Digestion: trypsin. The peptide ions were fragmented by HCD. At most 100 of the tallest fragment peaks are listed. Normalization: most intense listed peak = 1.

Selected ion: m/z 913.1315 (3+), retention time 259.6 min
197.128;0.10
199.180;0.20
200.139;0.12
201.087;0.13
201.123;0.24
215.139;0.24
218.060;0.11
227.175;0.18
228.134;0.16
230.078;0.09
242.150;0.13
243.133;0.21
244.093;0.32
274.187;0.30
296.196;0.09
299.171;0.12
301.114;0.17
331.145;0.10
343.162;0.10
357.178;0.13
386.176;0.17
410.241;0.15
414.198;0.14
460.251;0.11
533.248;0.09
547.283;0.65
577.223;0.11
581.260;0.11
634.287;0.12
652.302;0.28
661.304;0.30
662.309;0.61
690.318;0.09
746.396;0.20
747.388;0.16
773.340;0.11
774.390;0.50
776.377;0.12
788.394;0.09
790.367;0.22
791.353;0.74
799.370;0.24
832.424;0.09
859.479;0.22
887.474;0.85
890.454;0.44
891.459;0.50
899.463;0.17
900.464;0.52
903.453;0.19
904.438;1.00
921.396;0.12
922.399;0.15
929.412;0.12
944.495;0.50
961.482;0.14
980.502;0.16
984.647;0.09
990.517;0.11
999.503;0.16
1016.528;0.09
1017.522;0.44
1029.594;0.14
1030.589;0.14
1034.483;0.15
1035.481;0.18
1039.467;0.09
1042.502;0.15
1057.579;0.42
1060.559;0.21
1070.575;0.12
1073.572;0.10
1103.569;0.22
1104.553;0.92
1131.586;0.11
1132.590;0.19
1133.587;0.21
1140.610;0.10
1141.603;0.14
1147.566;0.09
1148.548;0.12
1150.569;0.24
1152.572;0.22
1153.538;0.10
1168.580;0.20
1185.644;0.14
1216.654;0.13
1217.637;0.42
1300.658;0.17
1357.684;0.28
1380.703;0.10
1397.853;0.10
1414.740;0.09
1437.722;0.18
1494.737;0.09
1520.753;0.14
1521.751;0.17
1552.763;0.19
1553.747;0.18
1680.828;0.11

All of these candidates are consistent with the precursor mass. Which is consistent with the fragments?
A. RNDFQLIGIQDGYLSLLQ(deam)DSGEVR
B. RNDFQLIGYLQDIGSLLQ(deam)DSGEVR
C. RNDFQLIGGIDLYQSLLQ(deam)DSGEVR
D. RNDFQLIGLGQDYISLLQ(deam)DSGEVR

It is A, RNDFQLIGIQDGYLSLLQ(deam)DSGEVR.

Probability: 99%
Annotation:
199.180 LI-CO internal
201.123 LS internal
215.139 LQ(deam)-CO internal
227.175 LI internal
230.078 ND internal
242.150 QL internal
243.133 LQ(deam) internal
244.093 QD internal
274.187 y2
299.171 GIQ internal
301.114 QDG internal
357.178 IQD internal
386.176 b3
414.198 GIQD internal
460.251 y4
533.248 b4
547.283 y5
661.304 b5
662.309 y6
746.396 a6
773.340 y7-H2O
774.390 b6
791.353 y7
859.479 a7
887.474 b7
904.438 y8
944.495 b8
999.503 y9-H2O
1017.522 y9
1057.579 b9
1104.553 y10
1185.644 b10
1217.637 y11
1300.658 b11
1357.684 b12
1380.703 y12
1437.722 y13
1520.753 b13
1521.751 b13 isotope
1552.763 y14